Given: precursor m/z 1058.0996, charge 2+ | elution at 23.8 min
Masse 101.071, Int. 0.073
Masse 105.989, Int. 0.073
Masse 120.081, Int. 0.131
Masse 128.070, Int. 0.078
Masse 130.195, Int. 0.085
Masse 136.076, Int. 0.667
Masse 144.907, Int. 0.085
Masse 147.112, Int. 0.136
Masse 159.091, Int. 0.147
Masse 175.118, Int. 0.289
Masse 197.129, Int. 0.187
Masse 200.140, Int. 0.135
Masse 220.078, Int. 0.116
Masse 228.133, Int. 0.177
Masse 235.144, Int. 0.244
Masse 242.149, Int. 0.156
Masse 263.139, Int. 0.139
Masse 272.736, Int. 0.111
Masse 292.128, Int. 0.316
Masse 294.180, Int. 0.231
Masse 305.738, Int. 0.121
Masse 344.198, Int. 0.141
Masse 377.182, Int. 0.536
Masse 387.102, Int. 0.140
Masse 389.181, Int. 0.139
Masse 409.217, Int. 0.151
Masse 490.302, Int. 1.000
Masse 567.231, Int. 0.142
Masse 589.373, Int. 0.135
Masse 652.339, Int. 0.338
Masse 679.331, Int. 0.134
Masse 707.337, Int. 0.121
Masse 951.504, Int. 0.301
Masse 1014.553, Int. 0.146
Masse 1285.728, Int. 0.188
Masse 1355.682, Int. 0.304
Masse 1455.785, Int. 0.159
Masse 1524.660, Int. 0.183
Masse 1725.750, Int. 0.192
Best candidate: YVNIGIAVDTPNGLVVPVFK
P(correct): 90%
Alternative assignments: none close
Modifications: none
Explained intensity: 52%
Bond coverage: 7 of 19
Species: Vibrio cholerae
Measured neutral mass: 2114.185 Da
Peak identities: imm. F (120.081), imm. Y (136.076), y1 (147.112), int(VP) (197.129), int(NI-CO) (200.140), int(NI) (228.133), a2 (235.144), int(GIA) (242.149), b2 (263.139), y2 (294.180), int(PVF) (344.198), b3 (377.182), y4 (490.302), y5 (589.373), y12 (1285.728)
Probable second peptide in the scan: AGYVSIDNNDDWLGSVYAR (2+), giving y1 (175.118), b3 (292.128), y3 (409.217), y6 (652.339), y8 (951.504)

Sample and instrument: Species sampled: Vibrio cholerae O1 biovar El Tor str. N16961. Protease: trypsin. Which instrument? Orbitrap Fusion Lumos.